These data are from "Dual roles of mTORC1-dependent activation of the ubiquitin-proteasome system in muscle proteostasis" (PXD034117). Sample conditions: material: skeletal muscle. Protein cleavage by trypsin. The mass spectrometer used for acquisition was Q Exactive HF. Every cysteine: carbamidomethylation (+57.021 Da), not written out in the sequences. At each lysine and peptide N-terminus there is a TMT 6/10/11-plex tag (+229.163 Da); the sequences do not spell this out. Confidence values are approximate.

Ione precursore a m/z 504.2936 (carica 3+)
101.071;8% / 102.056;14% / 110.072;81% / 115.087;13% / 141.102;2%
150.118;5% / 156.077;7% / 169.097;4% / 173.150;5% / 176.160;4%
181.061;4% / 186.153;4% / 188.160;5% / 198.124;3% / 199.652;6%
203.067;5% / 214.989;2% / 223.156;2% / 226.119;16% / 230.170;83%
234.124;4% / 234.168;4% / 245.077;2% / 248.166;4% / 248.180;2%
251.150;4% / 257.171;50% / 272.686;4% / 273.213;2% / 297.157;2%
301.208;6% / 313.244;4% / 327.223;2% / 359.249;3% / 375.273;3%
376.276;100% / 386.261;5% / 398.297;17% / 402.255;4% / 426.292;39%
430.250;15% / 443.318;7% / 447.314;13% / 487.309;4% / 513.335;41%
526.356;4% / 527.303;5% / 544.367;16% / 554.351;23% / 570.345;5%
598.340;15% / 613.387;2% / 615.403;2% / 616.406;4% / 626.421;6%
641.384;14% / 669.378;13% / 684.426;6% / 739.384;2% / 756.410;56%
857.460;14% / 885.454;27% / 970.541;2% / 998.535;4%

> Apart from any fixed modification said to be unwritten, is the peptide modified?
Modifications to report: none.

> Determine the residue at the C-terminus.
Lysine, written K.

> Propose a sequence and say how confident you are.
{"PVQSDELHK": "99%"}

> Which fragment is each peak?
y1 (376.28); whole tag (230.17); immonium H (110.07); b5 (756.41); y2++ (257.17); y2 (513.34); b2 (426.29); b6 (885.45); b3 (554.35); a2 (398.30); immonium E (102.06); b4 (641.38); a6 (857.46); immonium Q (101.07); y3 (626.42); int(SD) (203.07); a3 (526.36); int(LH) (251.15); b7 (998.54); y1-NH3 (359.25); b5-NH3 (739.38); a7 (970.54); int(DE) (245.08); b1 (327.22); int(LH-CO) (223.16); a4 (613.39)

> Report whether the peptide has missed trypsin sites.
No missed cleavages.

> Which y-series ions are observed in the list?
y1, y2 and y3.